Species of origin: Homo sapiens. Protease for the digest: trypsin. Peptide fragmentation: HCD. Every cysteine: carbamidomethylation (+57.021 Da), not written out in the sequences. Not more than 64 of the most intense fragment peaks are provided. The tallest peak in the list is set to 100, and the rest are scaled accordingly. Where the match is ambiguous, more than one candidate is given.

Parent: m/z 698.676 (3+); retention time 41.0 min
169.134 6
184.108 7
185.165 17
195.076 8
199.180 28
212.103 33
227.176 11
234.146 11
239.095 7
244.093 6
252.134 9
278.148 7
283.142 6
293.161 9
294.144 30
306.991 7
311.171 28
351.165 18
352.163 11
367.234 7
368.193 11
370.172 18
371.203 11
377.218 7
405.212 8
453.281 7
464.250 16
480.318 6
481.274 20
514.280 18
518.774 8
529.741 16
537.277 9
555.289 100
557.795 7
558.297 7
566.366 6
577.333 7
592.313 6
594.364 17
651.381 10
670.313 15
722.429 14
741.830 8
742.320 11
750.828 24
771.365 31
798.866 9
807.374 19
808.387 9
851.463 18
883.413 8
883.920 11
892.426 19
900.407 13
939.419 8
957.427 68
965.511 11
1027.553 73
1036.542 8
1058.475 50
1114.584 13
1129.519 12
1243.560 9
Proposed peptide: NPVGLIGAENATGETDPSHSK
Posterior probability: 99%
Not ruled out: none
Modified residues: none
Molecular formula: C87H140N26O34
Theoretical neutral mass: 2093.0025 Da
Explained intensity: 76%
Backbone bonds with an ion: 16 of 20
From protein: Biotinidase (BTD, P43251)
Position in protein: 340-360
Order not fixed by the main ion series: N1-P2, A8-E9, P17-S18, S20-K21
Peak annotations:
169.134 6 unassigned
184.108 7 a2
185.165 17 unassigned
195.076 8 b2-17
199.180 28 internal LI-28
212.103 33 b2
227.176 11 internal LI
234.146 11 y2
239.095 7 unassigned
244.093 6 internal EN
252.134 9 unassigned
278.148 7 y5^2
283.142 6 unassigned
293.161 9 b3-18
294.144 30 b3-17
306.991 7 unassigned
311.171 28 b3
351.165 18 b4-17
352.163 11 unassigned
367.234 7 internal PVGL
368.193 11 b4
370.172 18 unassigned
371.203 11 y3
377.218 7 unassigned
405.212 8 unassigned
453.281 7 a5
464.250 16 b5-17
480.318 6 internal PVGLI
481.274 20 b5
514.280 18 unassigned
518.774 8 unassigned
529.741 16 y10^2
537.277 9 y5-18
555.289 100 y5
557.795 7 unassigned
558.297 7 unassigned
566.366 6 a6
577.333 7 b6-17
592.313 6 unassigned
594.364 17 b6
651.381 10 b7
670.313 15 y6
722.429 14 unassigned
741.830 8 y15-18^2
742.320 11 y15-17^2
750.828 24 y15^2
771.365 31 y7
798.866 9 y16-17^2
807.374 19 y16^2
808.387 9 unassigned
851.463 18 b9
883.413 8 y18-18^2
883.920 11 y18-17^2
892.426 19 y18^2
900.407 13 y8
939.419 8 y9-18
957.427 68 y9
965.511 11 b10
1027.553 73 unassigned
1036.542 8 b11
1058.475 50 y10
1114.584 13 unassigned
1129.519 12 y11
1243.560 9 y12